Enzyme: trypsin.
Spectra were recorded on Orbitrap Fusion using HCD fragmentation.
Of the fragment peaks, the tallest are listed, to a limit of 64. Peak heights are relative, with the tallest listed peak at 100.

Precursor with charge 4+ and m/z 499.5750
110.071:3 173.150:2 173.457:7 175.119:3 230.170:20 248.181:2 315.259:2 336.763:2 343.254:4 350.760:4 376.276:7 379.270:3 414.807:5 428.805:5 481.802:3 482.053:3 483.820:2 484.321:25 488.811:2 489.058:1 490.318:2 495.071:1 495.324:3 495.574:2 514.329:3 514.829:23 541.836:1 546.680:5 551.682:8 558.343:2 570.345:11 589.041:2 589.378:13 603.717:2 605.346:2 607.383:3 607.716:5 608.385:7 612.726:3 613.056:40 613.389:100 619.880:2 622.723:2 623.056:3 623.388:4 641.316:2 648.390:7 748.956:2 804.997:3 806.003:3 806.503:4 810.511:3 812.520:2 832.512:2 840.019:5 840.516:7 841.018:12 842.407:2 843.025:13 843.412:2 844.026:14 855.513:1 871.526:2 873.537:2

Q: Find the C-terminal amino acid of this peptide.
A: K, lysine.

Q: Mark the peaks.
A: 484.321 y4^2, 514.829 b6^2, 230.170 cleaved tag, 570.345 y6^2, 551.682 y9^3, 648.390 y8^2, 376.276 y1, 428.805 b4^2, 350.760 b2^2, 343.254 b1, 379.270 b3^2, 810.511 b9^2, 619.880 y7^2, 315.259 a1, 558.343 b7^2, 541.836 y5^2, 495.071 precursor-H2O^4

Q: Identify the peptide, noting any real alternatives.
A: (tmt)-LK(tmt)GVGDSFK(tmt)K(tmt) - 0.99

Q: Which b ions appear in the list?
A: b1, b2, b3, b4, b6, b7 and b9.